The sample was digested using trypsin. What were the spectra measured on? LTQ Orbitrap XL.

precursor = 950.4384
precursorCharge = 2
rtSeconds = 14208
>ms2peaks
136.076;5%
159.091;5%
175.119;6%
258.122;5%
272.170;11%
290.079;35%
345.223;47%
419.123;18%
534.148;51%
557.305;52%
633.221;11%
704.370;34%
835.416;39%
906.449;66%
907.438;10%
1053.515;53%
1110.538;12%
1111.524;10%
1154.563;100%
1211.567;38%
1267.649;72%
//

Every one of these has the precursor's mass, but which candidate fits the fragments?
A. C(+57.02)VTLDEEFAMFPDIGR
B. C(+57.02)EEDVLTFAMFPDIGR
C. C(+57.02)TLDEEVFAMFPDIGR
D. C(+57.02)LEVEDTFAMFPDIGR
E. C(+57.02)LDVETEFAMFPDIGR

B
Totals of matched b and y ions: 7 for A, 13 for B, 7 for C, 8 for D and 7 for E.

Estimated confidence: 99%
Assigned peaks:
175.119 y1
290.079 b2
345.223 y3
419.123 b3
534.148 b4
557.305 y5
633.221 b5
704.370 y6
835.416 y7
906.449 y8
1053.515 y9
1154.563 y10
1267.649 y11